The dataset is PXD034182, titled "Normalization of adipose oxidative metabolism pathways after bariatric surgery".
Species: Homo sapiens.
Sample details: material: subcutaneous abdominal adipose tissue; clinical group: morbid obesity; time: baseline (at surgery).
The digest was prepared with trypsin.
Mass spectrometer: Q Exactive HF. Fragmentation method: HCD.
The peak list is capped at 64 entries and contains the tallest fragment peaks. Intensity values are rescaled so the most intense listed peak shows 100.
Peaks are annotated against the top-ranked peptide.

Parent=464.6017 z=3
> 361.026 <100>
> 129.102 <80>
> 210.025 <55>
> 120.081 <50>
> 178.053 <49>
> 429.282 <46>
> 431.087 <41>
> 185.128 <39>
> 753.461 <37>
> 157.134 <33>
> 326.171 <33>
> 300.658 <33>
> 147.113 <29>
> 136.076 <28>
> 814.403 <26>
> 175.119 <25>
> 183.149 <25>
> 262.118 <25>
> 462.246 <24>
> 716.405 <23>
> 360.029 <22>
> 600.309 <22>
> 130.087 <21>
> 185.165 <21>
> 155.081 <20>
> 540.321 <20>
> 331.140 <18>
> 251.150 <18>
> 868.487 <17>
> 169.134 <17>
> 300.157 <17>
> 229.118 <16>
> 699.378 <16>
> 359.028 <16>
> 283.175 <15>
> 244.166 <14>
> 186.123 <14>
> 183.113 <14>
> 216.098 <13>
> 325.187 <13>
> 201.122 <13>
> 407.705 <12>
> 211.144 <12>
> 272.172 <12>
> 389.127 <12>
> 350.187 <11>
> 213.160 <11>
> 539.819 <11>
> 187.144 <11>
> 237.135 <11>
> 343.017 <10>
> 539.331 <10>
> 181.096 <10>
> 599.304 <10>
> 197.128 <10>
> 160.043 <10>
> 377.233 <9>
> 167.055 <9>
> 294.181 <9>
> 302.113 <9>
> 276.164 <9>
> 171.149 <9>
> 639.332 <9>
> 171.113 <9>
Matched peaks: 147.113: y1, 429.282: y4, 753.461: y7, 377.233: y7(2+), 868.487: y8, 539.819: y10(2+), 185.128: b2, 639.332: b6, 129.102: y1-H2O, 130.087: y1-NH3, 157.134: a2
Assignment: LAEPLDPVQPGKK
Chance of being right: 0.99
PTMs: none
Share of listed intensity explained: 24%
Cleavages seen: 6 of 12
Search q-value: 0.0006
Protein: Cytoplasmic aconitate hydratase (ACO1, P21399)
Taxon: Homo sapiens
Precursor neutral mass: 1390.783 Da
Cleavage: one end was not made by the enzyme
Residues the ladder does not order: L1-A2, P4-L5, P7-Q9, P10-K12